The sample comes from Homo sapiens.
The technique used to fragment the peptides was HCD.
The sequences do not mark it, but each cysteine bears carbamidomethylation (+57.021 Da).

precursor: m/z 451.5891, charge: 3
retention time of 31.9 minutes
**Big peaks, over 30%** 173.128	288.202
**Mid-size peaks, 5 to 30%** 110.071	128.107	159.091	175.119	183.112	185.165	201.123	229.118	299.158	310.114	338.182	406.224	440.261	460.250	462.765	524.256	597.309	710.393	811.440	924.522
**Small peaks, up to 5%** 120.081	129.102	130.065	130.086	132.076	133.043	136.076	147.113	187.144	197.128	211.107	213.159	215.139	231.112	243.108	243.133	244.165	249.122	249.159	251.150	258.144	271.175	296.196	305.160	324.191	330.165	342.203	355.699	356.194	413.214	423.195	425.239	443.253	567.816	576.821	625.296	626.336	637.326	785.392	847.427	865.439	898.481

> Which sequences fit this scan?
SIEVLTLHGDIR
Est. probability: 99%

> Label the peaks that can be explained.
173.128 is a2; 288.202 is y2; 201.123 is b2; 597.309 is y5; 811.440 is y7; 185.165 is internal VL-CO; 229.118 is internal EV; 175.119 is y1; 110.071 is imm. H; 299.158 is y5^2; 460.250 is y4; 710.393 is y6; 924.522 is y8; 183.112 is b2-H2O; 462.765 is y8^2; 310.114 is internal HGD; 406.224 is y7^2; 215.139 is internal LT; 187.144 is internal LT-CO; 213.159 is internal VL; 197.128 is internal LT-H2O; 355.699 is y6^2; 211.107 is internal EV-H2O; 567.816 is y10-H2O^2; 342.203 is internal IEV; 251.150 is internal LH; 324.191 is internal IEV-H2O; 330.165 is b3; 423.195 is internal LHGD; 576.821 is y10^2; 243.133 is internal IE; 271.175 is y2-NH3

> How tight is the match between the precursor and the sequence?
The computed m/z is 451.5893; the error is therefore -0.4 ppm.

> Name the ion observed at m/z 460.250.
m/z 460.250 represents y4, namely the last 4 residues (GDIR), charge 1+.

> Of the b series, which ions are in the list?
b2 and b3.

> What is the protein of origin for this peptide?
Low-density lipoprotein receptor-related protein 2 (LRP2, P98164), residues 1844 to 1855.